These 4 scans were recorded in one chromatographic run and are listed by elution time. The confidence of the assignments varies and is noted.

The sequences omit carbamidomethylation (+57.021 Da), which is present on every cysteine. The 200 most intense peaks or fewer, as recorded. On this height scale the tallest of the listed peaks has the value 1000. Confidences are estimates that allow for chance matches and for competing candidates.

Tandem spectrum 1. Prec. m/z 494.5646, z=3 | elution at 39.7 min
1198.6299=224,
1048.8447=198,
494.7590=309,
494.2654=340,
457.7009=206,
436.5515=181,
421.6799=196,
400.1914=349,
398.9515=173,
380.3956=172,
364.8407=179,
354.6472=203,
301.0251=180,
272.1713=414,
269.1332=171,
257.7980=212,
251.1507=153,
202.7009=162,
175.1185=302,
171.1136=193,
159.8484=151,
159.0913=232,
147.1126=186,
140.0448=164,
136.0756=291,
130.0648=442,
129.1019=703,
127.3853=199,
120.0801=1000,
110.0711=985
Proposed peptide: no reliable match
Observed mass: 1480.672 Da

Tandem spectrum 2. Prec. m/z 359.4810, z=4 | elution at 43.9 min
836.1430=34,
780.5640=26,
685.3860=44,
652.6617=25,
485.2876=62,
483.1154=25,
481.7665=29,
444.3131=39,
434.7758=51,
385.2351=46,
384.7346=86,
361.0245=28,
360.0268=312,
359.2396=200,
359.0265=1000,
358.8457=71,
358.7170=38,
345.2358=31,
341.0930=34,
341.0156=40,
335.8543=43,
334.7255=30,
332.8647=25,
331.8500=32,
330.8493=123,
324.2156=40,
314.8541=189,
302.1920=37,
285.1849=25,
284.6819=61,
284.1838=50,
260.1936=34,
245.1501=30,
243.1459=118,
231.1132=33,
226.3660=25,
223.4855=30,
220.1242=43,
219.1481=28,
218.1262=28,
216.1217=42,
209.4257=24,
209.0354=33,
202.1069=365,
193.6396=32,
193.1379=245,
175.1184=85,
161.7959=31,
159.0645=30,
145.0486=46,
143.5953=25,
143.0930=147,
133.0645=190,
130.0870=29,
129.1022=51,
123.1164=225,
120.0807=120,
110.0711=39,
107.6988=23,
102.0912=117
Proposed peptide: none found
Observed mass: 1433.895 Da

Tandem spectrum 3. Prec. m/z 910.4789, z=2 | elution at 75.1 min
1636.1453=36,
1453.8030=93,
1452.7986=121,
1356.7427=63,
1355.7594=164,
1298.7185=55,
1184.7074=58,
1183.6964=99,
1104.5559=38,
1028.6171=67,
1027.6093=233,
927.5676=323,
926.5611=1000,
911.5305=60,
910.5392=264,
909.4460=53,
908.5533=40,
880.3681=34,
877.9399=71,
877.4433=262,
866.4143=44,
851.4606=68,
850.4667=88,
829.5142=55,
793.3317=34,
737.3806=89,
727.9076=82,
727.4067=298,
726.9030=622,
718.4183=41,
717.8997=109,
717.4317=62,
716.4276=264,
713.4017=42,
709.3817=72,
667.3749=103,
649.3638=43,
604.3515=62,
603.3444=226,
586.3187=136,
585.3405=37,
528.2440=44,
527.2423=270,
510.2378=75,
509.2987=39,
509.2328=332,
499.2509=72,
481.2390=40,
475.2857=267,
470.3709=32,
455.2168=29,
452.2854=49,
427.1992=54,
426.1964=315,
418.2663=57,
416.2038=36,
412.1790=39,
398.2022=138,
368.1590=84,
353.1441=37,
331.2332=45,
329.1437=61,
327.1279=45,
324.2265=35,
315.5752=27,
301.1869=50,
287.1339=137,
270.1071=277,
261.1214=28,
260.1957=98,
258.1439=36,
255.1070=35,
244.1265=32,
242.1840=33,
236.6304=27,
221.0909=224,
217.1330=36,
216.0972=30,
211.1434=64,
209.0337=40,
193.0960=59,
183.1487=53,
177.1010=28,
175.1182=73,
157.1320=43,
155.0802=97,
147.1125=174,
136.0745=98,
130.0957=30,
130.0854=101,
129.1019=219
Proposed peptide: unassigned
Observed mass: 1818.943 Da

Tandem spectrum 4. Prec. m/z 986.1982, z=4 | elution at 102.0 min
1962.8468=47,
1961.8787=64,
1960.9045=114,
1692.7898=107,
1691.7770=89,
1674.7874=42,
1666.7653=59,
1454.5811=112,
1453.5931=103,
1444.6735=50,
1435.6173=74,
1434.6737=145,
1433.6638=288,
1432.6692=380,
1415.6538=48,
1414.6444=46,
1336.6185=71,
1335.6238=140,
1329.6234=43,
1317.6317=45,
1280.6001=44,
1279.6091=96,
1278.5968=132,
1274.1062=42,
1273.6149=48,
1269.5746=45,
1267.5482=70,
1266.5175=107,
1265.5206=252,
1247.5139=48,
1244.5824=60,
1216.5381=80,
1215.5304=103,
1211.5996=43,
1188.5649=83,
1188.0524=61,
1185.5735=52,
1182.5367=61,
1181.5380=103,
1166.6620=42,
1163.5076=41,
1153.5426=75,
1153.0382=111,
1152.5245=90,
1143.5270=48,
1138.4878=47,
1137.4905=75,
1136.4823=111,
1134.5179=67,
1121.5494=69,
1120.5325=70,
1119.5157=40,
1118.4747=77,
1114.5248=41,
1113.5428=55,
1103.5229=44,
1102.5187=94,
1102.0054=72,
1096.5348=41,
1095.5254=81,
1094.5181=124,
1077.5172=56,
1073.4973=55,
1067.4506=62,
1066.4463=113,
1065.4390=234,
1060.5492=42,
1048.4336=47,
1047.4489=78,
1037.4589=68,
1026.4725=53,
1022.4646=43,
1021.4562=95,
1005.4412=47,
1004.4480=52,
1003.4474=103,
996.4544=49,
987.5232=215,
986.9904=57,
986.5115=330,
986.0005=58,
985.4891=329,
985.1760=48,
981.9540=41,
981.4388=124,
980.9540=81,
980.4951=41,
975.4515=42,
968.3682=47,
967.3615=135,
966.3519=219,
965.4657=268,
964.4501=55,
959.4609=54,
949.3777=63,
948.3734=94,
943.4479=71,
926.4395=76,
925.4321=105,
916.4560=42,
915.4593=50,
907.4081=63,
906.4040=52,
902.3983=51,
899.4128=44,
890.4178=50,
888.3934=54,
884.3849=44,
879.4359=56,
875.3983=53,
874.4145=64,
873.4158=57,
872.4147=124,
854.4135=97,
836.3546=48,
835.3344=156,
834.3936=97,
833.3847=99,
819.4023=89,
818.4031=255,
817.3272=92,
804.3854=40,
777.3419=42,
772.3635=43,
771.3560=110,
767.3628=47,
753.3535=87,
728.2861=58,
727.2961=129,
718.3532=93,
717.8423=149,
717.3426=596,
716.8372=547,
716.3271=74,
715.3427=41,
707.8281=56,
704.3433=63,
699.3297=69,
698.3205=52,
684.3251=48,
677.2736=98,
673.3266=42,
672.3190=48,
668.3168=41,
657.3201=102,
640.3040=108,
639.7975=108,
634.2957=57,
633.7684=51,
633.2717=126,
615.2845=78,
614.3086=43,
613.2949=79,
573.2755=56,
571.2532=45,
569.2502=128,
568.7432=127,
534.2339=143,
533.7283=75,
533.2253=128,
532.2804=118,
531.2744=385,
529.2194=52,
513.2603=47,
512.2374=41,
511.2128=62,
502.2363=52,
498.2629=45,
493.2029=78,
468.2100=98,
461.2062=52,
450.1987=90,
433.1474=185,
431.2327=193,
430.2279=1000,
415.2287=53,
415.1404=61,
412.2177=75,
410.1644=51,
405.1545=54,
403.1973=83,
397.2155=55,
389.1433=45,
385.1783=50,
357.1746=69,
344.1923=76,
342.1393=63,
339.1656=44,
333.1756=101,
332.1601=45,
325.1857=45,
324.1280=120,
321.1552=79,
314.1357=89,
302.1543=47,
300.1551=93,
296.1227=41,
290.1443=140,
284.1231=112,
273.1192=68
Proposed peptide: unknown
Observed mass: 3940.764 Da

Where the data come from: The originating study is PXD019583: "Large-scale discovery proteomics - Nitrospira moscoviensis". Material from Nitrospira moscoviensis was analysed. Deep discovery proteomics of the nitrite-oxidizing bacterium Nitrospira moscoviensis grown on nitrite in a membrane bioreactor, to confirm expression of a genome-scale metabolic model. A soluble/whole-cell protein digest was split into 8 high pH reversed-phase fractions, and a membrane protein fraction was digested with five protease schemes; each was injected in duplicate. Experimental condition: run type: fraction series; strain: M-1; genome: NZ_CP011801.1; material: cells; medium: NOB mineral salts medium with nitrite; setting: membrane bioreactor, steady state; extract: soluble protein fraction, high pH reversed-phase fractionated; fraction: high pH fraction 6. Enzymatic digestion was performed using trypsin. Tandem mass spectra were obtained on Q Exactive.